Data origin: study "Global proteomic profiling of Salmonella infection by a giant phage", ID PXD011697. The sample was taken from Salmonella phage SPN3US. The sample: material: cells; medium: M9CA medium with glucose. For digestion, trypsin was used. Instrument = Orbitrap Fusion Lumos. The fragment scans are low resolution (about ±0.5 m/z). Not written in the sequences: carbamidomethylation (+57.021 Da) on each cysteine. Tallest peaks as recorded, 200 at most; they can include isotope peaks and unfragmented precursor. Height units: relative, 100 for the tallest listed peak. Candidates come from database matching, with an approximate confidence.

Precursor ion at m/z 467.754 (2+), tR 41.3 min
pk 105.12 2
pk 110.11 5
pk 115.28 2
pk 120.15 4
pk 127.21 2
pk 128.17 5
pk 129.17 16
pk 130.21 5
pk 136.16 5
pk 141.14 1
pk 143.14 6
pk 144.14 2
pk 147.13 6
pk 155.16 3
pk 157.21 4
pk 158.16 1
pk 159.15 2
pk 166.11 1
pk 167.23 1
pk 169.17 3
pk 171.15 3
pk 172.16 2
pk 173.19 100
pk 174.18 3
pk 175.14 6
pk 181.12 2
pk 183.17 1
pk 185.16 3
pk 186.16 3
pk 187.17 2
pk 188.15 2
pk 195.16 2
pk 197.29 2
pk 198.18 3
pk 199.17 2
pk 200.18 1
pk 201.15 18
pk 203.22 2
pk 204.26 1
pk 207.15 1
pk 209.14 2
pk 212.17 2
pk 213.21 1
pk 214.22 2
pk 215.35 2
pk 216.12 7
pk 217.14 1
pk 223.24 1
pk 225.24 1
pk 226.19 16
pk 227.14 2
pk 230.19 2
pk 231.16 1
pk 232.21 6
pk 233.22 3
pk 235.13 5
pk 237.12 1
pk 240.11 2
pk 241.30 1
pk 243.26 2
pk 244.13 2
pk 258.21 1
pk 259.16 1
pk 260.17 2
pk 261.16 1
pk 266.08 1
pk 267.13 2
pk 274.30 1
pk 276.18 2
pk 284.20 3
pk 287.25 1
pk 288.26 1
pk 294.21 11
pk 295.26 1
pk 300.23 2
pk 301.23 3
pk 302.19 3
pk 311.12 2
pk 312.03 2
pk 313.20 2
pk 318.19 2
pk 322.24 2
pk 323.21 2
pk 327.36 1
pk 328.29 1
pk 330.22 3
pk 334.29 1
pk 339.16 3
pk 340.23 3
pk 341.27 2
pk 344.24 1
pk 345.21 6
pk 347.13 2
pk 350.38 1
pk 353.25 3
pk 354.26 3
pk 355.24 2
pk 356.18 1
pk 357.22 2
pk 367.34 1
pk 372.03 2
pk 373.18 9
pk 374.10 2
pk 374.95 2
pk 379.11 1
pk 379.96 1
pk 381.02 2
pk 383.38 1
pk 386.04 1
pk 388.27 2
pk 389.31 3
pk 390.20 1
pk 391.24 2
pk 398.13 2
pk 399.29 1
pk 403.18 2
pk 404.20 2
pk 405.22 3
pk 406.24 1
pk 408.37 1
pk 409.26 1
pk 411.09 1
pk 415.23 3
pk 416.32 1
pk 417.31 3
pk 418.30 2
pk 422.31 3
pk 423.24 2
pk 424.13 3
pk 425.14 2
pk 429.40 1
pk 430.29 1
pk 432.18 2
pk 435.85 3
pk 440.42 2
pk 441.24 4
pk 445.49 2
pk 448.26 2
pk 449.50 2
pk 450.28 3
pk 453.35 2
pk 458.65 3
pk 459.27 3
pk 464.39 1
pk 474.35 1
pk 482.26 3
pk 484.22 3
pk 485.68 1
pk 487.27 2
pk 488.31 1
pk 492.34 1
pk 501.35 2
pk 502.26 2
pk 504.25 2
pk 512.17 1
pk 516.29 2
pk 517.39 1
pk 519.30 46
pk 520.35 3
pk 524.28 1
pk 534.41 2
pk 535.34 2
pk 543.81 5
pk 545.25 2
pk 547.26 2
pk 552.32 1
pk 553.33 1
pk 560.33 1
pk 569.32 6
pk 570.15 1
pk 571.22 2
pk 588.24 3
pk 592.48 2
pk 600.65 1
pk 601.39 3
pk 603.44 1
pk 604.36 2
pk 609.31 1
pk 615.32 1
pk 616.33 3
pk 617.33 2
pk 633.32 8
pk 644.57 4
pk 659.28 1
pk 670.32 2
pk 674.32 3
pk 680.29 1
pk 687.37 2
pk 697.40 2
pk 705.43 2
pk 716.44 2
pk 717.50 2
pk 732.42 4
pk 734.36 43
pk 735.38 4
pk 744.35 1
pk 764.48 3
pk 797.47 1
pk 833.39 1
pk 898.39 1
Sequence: SITNPQFK - 99%
Modified residues: none
Explained intensity: 40%
Bond coverage: 6 of 7
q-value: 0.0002
Neutral mass: 933.493 Da
Order not shown by the fragments: S1-I2
Ion assignments: y1+ 147.13; y2+ 294.21; y3+ 422.31; y4+ 519.30; y5+ 633.32; y6+ 734.36; b2+ 201.15; y1-H2O+ 129.17; y2-H2O+ 276.18; y3-H2O+ 404.20; y3-NH3+ 405.22; y5-NH3+ 616.33; b3-H2O+ 284.20; a2+ 173.19; F immonium 120.15; y3-NH3+ 13C 406.24; y4+ 13C 520.35; y6+ 13C 735.38